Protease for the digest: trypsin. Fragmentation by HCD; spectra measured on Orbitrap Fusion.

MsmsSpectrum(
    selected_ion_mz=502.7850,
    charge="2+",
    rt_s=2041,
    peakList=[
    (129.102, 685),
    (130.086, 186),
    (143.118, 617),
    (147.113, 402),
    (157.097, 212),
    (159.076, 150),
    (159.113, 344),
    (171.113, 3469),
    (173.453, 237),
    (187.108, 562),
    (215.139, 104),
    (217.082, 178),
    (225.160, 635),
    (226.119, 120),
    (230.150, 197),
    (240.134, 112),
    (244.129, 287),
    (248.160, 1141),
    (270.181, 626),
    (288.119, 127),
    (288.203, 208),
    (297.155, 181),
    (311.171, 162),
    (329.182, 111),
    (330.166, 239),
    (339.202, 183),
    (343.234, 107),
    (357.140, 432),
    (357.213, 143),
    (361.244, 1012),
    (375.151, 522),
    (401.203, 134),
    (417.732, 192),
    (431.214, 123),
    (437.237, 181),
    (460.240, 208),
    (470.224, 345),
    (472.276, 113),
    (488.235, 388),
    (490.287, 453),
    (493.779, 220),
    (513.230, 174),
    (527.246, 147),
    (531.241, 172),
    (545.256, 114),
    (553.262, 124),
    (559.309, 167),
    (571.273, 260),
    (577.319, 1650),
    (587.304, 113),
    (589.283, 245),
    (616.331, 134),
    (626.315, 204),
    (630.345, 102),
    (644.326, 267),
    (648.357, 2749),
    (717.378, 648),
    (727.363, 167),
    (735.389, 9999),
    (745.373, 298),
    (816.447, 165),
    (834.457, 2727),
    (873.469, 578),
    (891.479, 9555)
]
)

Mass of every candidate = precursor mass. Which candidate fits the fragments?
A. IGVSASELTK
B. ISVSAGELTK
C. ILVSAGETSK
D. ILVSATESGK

Best fit: A

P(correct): 99%
Peak assignments: y1 = 147.11; y2 = 248.16; y3 = 361.24; y4 = 490.29; y5 = 577.32; y6 = 648.36; y7 = 735.39; y8 = 834.46; y8++ = 417.73; y9 = 891.48; b2 = 171.11; b3 = 270.18; b4 = 357.21; b7 = 644.33; y1-H2O = 129.10; y1-NH3 = 130.09; y2-H2O = 230.15; y3-H2O = 343.23; y4-H2O = 472.28; y5-H2O = 559.31; y6-H2O = 630.35; y7-H2O = 717.38; y8-H2O = 816.45; y9-H2O = 873.47; y9-H2O++ = 437.24; b4-H2O = 339.20; b7-H2O = 626.32; a2 = 143.12; a7 = 616.33; p-H2O++ = 493.78; int. GV = 157.10; int. SA = 159.08; int. VS-CO = 159.11; int. VS = 187.11; int. LT = 215.14; int. SE = 217.08; int. GVS-H2O = 226.12; int. GVS = 244.13; int. ASE = 288.12; int. SEL = 330.17; int. SASE = 375.15; int. ASEL = 401.20; int. SELT = 431.21